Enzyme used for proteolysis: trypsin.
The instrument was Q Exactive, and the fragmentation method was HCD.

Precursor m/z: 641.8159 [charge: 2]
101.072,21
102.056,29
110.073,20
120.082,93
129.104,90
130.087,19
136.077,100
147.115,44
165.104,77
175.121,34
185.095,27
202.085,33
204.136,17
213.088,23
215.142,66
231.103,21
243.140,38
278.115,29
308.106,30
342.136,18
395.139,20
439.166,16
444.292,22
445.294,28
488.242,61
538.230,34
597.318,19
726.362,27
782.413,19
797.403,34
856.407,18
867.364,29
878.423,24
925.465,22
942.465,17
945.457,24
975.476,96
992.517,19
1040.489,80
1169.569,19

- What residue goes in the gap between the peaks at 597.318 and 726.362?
  The peaks are 129.044 apart, matching glutamate (E) with residue mass 129.043.

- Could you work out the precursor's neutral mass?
  Multiplying (m/z − 1.00728) by 2 gives a neutral mass of 1281.617 Da.

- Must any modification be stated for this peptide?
  No reportable modification.

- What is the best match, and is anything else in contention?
  IEDQAEQFFR (0.99)

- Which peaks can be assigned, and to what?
  120.08: immonium F
1040.49: y(8)
215.14: a(2)
243.14: b(2)
175.12: y(1)
797.40: y(6)
102.06: immonium E
726.36: y(5)
925.47: y(7)
101.07: immonium Q
597.32: y(4)